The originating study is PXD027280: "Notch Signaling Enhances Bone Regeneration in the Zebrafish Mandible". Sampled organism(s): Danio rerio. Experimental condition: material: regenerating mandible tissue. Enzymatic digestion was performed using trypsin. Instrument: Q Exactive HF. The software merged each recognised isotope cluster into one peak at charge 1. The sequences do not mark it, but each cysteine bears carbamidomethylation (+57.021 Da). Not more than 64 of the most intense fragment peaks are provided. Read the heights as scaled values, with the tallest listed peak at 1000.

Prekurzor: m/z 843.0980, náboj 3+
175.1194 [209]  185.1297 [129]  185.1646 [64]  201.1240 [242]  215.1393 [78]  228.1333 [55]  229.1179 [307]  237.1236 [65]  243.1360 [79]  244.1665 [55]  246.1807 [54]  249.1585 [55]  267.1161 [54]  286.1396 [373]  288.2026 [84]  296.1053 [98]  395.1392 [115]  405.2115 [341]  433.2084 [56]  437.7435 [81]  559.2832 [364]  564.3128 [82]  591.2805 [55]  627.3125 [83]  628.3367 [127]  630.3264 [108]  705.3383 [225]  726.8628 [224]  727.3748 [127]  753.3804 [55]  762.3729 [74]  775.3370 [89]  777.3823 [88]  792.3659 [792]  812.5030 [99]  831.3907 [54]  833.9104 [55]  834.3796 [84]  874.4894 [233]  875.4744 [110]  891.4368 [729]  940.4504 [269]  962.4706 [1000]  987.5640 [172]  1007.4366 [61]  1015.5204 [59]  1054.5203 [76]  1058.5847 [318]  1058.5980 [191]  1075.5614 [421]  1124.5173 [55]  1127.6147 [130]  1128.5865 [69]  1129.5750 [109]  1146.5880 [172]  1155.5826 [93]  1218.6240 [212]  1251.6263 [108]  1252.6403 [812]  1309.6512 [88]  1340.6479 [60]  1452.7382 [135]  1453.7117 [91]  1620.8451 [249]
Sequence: LTRPYTAAIACYALAVSNNACVK
Chance of being right: 0.99
Lower-ranked matches: none
Matched intensity: 50%
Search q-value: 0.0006
Labelled peaks:
- int. AI, 185.1297
- b2, 215.1393
- y2, 246.1807
- int. ACY, 395.1392
- int. PYTA, 433.2084
- b8++, 437.7435
- y5, 591.2805
- y6, 705.3383
- b13++, 726.8628
- y7-NH3, 775.3370
- y7, 792.3659
- b8, 874.4894
- y8, 891.4368
- y18-NH3++, 940.4504
- y9, 962.4706
- b9, 987.5640
- b10, 1058.5980
- y10, 1075.5614
- y11-H2O, 1128.5865
- y11-NH3, 1129.5750
- y11, 1146.5880
- b11, 1218.6240
- y12, 1309.6512
- b13, 1452.7382